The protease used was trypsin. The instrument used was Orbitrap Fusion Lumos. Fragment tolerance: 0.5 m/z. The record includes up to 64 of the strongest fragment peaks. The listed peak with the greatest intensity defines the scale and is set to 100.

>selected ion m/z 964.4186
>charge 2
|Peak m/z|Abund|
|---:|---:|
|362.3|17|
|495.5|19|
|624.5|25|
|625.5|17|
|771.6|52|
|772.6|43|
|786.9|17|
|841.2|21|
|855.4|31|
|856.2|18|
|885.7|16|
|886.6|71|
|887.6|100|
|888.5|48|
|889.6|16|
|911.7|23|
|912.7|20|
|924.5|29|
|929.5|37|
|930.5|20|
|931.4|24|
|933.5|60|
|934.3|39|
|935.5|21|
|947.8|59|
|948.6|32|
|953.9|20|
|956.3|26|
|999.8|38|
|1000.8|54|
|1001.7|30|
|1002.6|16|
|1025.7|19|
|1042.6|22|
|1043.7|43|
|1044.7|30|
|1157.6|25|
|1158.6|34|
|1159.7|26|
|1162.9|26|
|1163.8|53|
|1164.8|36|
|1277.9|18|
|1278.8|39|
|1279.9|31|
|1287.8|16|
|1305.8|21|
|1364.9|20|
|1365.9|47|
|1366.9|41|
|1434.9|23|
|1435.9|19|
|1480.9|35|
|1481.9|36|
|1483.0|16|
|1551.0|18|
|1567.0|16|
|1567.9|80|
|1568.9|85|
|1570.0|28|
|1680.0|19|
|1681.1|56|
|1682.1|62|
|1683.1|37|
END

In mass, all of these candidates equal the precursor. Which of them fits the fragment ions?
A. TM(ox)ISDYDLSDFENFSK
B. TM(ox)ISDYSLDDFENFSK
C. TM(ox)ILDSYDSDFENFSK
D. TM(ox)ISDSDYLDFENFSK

Select D (TM(ox)ISDSDYLDFENFSK). Count of matched b and y ions: 10 for A, 11 for B, 9 for C and 14 for D.

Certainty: 99%
Ion assignments:
  362.3 b3
  495.5 y4
  624.5 y5
  771.6 y6
  886.6 y7
  911.7 b8-H2O
  929.5 b8
  930.5 b8 13C
  999.8 y8
  1042.6 b9
  1157.6 b10
  1162.9 y9
  1277.9 y10
  1364.9 y11
  1567.0 y13
  1680.0 y14